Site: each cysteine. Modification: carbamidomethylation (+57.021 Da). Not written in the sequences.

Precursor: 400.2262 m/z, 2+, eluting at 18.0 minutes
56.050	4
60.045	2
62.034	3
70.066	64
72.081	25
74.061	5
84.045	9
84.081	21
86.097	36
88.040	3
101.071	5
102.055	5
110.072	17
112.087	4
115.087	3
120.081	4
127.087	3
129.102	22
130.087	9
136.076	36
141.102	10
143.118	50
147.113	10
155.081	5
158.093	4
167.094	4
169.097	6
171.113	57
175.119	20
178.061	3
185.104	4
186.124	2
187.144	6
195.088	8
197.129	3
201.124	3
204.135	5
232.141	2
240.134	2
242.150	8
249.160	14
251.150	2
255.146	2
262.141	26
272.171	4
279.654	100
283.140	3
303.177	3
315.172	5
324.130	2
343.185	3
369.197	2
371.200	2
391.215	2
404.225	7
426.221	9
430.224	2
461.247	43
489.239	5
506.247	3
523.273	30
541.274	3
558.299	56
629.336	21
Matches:
1. AVAPGGATR, unlikely, 35%
2. GLAPGTGAR, unlikely, 30%
Measured neutral mass: 798.438 Da
Peak labels for the leading candidate:
y1: 175.119
y4: 404.225
y5: 461.247
y6: 558.299
y6++: 279.654
y7: 629.336
y7++: 315.172
b2: 171.113
b3: 242.150
y1-NH3: 158.093
y6-NH3: 541.274
a2: 143.118
parent-H2O++: 391.215
internal PG-CO: 127.087
internal AP-CO: 141.102
internal PG: 155.081
internal AP: 169.097
internal APGG: 283.140
imm. P: 70.066
imm. V: 72.081
imm. T: 74.061
imm. R-NH3: 112.087

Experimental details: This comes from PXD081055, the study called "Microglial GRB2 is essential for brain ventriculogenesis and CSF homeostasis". The material is from Mus musculus. Conditions of this sample: material: whole brain; genotype: wild type (Grb2 fl/fl control). enzyme=trypsin. MS2 spectra: HCD, acquired on Q Exactive Plus.